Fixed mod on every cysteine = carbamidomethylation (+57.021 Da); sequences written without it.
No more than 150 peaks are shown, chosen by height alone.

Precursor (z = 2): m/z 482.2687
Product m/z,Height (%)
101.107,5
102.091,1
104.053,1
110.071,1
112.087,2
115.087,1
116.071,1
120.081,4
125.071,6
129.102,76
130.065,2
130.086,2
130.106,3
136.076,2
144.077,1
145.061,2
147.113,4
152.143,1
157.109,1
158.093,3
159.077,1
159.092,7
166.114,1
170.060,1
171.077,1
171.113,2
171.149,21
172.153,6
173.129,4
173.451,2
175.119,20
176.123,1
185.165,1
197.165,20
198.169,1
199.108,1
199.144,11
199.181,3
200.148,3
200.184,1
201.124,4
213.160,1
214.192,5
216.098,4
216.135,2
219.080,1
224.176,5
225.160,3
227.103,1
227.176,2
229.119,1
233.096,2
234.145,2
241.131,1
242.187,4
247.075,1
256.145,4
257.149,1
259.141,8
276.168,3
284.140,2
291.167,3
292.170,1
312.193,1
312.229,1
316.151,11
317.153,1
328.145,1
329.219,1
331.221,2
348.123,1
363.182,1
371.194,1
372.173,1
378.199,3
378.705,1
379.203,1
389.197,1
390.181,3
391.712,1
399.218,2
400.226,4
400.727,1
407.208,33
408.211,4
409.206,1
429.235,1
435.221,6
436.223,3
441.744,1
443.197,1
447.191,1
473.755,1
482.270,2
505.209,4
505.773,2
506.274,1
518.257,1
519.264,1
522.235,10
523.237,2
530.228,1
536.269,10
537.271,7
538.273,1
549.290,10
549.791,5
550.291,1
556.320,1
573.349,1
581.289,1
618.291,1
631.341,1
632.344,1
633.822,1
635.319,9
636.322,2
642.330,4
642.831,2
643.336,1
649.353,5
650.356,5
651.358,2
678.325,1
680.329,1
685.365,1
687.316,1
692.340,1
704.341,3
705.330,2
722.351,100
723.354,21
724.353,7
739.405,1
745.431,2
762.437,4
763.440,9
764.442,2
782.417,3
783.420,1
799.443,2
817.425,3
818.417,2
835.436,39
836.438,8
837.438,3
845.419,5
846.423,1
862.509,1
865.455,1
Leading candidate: KISLDMTR - 0.99
Chemical formula: C40H74N12O13S
Monoisotopic mass: 962.5219 Da
Precursor error: +1.0 ppm
Backbone bonds with an ion: 7 of 7
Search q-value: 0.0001
Protein match: Elongation factor G (fusA, Q8R602)
Residues: 4-11
Order not fixed by the main ion series: none
Peak identities: 722.351 [y6] | 835.436 [y7] | 407.208 [y3] | 723.354 [y6 isotope] | 175.119 [y1] | 316.151 [internal SLD] | 522.235 [y4] | 635.319 [y5] | 259.141 [y2-17] | 836.438 [y7 isotope] | 724.353 [y6 2nd isotope] | 224.176 [b2-18] | 101.107 [a1] | 214.192 [a2] | 505.209 [y4-17] | 242.187 [b2] | 173.129 [internal IS-28] | 408.211 [y3 isotope] | 201.124 [internal IS] | 837.438 [y7 2nd isotope] | 158.093 [y1-17] | 704.341 [y6-18] | 390.181 [y3-17] | 276.168 [y2] | 225.160 [b2-17] | 817.425 [y7-18] | 705.330 [y6-17] | 112.087 [R-17 immonium] | 482.270 [parent^2+] | 636.322 [y5 isotope] | 233.096 [internal MT] | 818.417 [y7-17] | 523.237 [y4 isotope] | 429.235 [internal ISLD] | 247.075 [internal DM] | 348.123 [internal DMT] | 447.191 [internal SLDM] | 104.053 [M immonium] | 312.193 [b3-17] | 229.119 [internal LD] | 473.755 [parent-17^2+] | 317.153 [internal SLD isotope] | 219.080 [internal DM-28] | 176.123 [y1 isotope] | 329.219 [b3] | 389.197 [y3-18] | 618.291 [y5-17] | 157.109 [y1-18]

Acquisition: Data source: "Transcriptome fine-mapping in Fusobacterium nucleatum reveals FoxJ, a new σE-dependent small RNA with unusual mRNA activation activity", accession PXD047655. Origin (species): Fusobacterium nucleatum subsp. nucleatum ATCC 23726. Experimental condition: strain: ATCC 23726; material: cells; genome: NZ_CP028109.1. Digestion was done with trypsin. Spectra were recorded on Orbitrap Fusion using HCD fragmentation.